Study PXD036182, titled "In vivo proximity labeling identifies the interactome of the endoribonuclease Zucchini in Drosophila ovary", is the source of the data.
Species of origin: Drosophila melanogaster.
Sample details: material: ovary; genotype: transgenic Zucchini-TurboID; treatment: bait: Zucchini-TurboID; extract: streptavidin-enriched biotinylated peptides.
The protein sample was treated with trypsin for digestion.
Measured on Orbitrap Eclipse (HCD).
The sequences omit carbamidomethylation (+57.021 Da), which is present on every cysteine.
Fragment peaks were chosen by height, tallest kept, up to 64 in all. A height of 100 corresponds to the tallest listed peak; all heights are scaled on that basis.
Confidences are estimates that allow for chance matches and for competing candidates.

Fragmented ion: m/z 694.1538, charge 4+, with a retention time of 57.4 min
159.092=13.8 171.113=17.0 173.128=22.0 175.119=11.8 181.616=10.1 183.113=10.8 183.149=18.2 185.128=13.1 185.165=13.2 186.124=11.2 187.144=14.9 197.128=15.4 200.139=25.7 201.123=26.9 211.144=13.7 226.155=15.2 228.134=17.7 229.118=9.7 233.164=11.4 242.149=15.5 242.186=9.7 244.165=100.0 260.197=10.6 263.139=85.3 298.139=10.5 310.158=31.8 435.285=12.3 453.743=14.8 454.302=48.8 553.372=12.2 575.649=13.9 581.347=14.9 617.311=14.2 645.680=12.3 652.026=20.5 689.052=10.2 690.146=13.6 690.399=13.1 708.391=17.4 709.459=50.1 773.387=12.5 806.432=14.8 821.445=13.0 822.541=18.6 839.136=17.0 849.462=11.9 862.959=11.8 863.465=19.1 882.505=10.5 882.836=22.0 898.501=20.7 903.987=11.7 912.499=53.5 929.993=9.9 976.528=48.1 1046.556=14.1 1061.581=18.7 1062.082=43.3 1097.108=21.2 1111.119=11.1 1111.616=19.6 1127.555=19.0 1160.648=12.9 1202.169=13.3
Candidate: KYGRTTAQICLRYLVQLGVVPLPK
P(correct): 0.90
Mods: only the fixed ones; Chemical formula: C127H213N35O32S; Theoretical neutral mass: 2772.5837 Da; Precursor error: +0.9 ppm; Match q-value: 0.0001; From protein: LD24696p (Ar4, Q7JVH6); Protein positions: 235-258; Order not fixed by the main ion series: Y2-Q8, I9-Y13, P21-L22, P23-K24
Fragment assignments: 244.17 [y2] | 454.30 [y4] | 553.37 [y5] | 709.46 [y7] | 822.54 [y8] | 882.51 [y23(3+)] | 453.74 [b8(2+)] | 806.43 [b13(2+)] | 862.96 [b14(2+)] | 575.65 [b14(3+)] | 912.50 [b15(2+)] | 976.53 [b16(2+)] | 689.05 [b17(3+)] | 1061.58 [b18(2+)] | 1111.12 [b19(2+)] | 1160.65 [b20(2+)] | 226.16 [y2-H2O] | 903.99 [b15-NH3(2+)] | 863.47 [b14(2+) iso1] | 882.84 [y23(3+) iso1] | 1062.08 [b18(2+) iso1] | 1111.62 [b19(2+) iso1]